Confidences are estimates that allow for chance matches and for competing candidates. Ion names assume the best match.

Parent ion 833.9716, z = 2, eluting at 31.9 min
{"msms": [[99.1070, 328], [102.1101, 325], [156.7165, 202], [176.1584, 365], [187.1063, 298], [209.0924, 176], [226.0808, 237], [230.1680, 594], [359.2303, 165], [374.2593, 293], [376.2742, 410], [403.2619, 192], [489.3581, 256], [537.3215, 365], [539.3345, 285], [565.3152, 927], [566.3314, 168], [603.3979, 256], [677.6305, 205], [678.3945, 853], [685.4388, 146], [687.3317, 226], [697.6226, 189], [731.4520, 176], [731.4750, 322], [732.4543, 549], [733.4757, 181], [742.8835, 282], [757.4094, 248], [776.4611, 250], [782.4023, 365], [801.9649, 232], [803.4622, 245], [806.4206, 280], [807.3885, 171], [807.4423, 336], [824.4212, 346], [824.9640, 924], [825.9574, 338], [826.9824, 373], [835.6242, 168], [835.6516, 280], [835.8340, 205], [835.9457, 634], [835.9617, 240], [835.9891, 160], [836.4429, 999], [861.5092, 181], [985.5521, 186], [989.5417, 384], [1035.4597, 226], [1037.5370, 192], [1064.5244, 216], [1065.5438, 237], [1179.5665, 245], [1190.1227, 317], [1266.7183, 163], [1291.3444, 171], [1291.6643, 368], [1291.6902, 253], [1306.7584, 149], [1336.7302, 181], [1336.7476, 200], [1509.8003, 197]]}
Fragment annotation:
| m/z | ion |
|---|---|
| 565.3152 | b3 |
| 824.9640 | precursor-H2O^2 |
| 678.3945 | b4 |
| 230.1680 | intact tag |
| 376.2742 | y1 |
| 989.5417 | y6 |
| 1291.6643 | b9 |
| 537.3215 | a3 |
| 807.4423 | b5 |
| 374.2593 | a2 |
| 489.3581 | y2 |
| 603.3979 | y3 |
| 1336.7302 | y9 |
| 731.4520 | y4 |
Best candidate: (tmt)-TAYIEEQNIK(tmt) [99%]
Intensity explained: 32%; Bond coverage: 8 of 9; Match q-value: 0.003; Neutral mass: 1665.929 Da; Peptide ends: one end was not made by the enzyme

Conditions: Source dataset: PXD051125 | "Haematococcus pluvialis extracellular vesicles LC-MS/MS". Sample conditions: organism: Haematococcus pluvialis; material: extracellular vesicles from culture medium; treatment: high light (350 µmol/m2/s) and sodium acetate (45 mM) stress; extract: exosome protein extraction kit, tryptic peptides; method: TMT labelling, HPLC fractionation, LC-MS/MS. The peptides come from proteins digested with trypsin.